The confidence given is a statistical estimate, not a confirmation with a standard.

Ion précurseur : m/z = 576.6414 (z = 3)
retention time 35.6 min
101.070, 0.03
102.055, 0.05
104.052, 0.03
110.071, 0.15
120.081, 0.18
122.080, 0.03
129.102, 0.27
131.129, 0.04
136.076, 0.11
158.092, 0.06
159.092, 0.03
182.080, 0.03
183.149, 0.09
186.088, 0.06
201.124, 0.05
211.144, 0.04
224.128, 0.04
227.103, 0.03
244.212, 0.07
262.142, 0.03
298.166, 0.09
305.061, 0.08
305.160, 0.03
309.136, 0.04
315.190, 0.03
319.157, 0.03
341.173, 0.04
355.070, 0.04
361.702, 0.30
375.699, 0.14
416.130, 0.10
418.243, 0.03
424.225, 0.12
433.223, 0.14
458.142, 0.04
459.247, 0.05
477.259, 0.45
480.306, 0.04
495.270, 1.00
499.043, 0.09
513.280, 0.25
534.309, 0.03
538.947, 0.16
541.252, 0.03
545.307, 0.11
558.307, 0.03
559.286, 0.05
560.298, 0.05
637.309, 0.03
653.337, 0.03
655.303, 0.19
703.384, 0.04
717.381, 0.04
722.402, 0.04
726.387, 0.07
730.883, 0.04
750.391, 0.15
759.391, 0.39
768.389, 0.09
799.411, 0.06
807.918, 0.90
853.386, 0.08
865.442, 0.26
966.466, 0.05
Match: IPGYRYLPISRETY (99%)
Theoretical neutral mass: 1726.9043 Da; Error: -1.1 ppm; Share of listed intensity explained: 41%; Bond coverage: 8 of 13; From protein: Uncharacterized protein LOC103524647 isoform X1 (LOC103524647, A0A1S3DUM4); Residues: 101-114; Species: Diaphorina citri; Observed mass: 1726.902 Da; Stretches of unproven order: Y4-Y6, S10-T13
Annotation: 807.918: y13^2+; 759.391: y12^2+; 865.442: y7; 655.303: y5; 538.947: y13^3+; 750.391: b6; 375.699: b6^2+; 433.223: y7^2+; 424.225: y7-18^2+; 136.076: imm(Y); 183.149: a2; 768.389: y6; 799.411: y13-17^2+; 102.055: imm(E); 722.402: a6; 211.144: b2; 730.883: y11^2+; 637.309: int PGYRY; 182.080: y1

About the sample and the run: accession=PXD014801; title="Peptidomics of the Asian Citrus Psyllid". The biological source of the sample is Diaphorina citri. The experiment did not involve protease digestion of the sample. Measured on Orbitrap Fusion Lumos.